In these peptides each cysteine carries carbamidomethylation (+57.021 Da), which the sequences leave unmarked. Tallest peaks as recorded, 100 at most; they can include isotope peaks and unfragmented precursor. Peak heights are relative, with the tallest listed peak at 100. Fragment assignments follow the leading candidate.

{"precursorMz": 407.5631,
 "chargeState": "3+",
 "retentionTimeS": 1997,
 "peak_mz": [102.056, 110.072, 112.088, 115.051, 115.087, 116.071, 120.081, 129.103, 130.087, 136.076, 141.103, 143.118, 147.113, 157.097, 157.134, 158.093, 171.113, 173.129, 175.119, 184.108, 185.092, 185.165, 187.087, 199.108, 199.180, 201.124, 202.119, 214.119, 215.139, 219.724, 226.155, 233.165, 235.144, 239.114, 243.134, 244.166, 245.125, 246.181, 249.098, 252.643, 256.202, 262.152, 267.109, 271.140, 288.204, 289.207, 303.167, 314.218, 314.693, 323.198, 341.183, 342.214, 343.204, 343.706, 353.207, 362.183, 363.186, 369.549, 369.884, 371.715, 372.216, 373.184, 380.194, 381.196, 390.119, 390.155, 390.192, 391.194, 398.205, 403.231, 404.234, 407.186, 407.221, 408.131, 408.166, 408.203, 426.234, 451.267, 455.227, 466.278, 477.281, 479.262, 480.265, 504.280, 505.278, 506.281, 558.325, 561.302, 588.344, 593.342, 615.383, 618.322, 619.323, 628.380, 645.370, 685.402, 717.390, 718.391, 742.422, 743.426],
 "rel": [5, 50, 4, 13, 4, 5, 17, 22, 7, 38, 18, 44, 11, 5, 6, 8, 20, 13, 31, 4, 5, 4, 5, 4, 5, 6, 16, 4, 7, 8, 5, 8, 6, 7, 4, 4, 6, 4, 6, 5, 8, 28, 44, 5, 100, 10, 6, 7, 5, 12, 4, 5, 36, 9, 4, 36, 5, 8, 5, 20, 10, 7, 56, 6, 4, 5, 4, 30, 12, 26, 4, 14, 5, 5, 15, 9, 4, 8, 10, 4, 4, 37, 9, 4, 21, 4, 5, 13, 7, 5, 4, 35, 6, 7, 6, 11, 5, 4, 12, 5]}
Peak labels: 175.12 [y1], 288.20 [y2], 403.23 [y3], 202.12 [y3(2+)], 645.37 [y4], 742.42 [y5], 371.72 [y5(2+)], 267.11 [b2], 380.19 [b3], 479.26 [b4], 158.09 [y1-17], 249.10 [b2-18], 362.18 [b3-18], 239.11 [a2], 451.27 [a4], 455.23 [int. PK(+114.04)D], 102.06 [Imm-E], 110.07 [Imm-H], 112.09 [Imm-R-17], 289.21 [y2 13C], 363.19 [b3-18 13C], 372.22 [y5(2+) 13C], 381.20 [b3 13C], 404.23 [y3 13C], 480.27 [b4 13C], 743.43 [y5 13C]
Sequence: HEIVPK(+114.04)DIR
Confidence: very high
Lower-ranked matches: none
Modified residues: a diglycine remnant of ubiquitin on K6
Formula: C53H89N17O16
Calculated mass: 1219.6673 Da
Matched intensity: 43%
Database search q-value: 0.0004
Protein: Proteasome subunit alpha type-3 (PSMA3, P25788)
Protein positions: 225-233
Protein's organism: Homo sapiens
Neutral mass: 1219.667 Da
Order not fixed by the main ion series: H1-E2

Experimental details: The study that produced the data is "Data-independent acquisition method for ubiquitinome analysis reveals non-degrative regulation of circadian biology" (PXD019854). Organism(s): Homo sapiens. Recorded for this sample: strain: U2OS; material: cells; treatment: MG132 (proteasome inhibitor); dose: 10 µM; time: 4 h; medium: DMEM with 10% fetal bovine serum; extract: diGly (K-ε-GG) antibody enrichment; fraction: pool P1. Protease for the digest: trypsin. Note that the data were acquired on Q Exactive with HCD fragmentation.